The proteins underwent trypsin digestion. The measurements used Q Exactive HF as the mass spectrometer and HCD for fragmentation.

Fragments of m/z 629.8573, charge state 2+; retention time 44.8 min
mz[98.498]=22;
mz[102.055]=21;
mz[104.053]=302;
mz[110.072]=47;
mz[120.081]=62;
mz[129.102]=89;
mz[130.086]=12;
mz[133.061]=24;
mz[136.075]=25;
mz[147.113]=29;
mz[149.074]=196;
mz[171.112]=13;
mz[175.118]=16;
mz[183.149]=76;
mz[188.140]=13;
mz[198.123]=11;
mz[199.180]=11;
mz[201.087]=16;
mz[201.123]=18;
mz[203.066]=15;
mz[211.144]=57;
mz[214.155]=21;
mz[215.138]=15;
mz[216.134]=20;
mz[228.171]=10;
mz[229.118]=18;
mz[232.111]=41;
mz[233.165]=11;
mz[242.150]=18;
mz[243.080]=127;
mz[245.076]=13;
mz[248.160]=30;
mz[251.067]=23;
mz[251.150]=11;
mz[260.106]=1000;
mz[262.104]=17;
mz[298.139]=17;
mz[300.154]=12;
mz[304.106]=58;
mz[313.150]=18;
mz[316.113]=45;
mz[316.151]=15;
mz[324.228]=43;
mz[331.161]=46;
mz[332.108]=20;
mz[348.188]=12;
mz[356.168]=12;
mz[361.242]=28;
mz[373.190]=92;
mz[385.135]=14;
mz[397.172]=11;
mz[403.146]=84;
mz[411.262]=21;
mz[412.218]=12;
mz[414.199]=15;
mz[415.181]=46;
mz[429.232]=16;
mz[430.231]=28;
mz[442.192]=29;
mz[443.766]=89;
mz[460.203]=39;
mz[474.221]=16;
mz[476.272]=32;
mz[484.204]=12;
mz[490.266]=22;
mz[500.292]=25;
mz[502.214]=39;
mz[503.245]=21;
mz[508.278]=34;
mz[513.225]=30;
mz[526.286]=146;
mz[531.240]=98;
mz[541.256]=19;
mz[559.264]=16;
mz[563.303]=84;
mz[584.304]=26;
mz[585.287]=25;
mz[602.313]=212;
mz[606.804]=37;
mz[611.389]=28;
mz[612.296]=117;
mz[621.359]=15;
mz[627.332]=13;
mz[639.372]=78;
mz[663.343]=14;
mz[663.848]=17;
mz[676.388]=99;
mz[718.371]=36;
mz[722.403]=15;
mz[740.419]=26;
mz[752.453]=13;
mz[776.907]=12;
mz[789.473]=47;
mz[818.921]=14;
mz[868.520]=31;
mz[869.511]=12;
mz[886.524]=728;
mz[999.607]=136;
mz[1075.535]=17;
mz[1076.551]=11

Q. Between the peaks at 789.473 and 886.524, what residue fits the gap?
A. Observed difference: 97.051. Matching residue: proline (P). Residue mass: 97.053.

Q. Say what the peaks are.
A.
y1 147.113
y2 248.160
y3 361.242
y4 476.272
y5 563.303
y6 676.388
y7 789.473
y8 886.524
y8++ 443.766
y9 999.607
b2 260.106
b3 373.190
y1-H2O 129.102
y1-NH3 130.086
y8-H2O 868.520
b2-NH3 243.080
b3-NH3 356.168
a2 232.111
int. IP-CO 183.149
int. LS 201.123
int. SD 203.066
int. IP 211.144
int. QI-CO 214.155
int. IT 215.138
int. DI 229.118
int. QI 242.150
int. LSD-H2O 298.139
int. LSD 316.151
int. IPL 324.228
int. PLLS 411.262
int. LLSD 429.232
int. PLLSD 526.286
int. PLLSDI 639.372
imm M 104.053

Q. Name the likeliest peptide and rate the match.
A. MQIPLLSDITK
Conf.: high, 99%

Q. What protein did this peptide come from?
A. thioredoxin-dependent peroxiredoxin (pdam_00017443, A0A3M6U7L4, Pocillopora damicornis), residues 98 to 108; the same sequence is also encoded elsewhere (other genes: 1).

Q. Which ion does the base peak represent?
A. The peak at m/z 260.106 is b2: the first 2 residues (MQ), charge 1+.

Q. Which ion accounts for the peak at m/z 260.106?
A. m/z: 260.106 | Ion: b2 | Description: the first 2 residues (MQ), charge 1+

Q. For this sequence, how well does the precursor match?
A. Theoretical m/z = 629.8574, thus error = -0.2 ppm.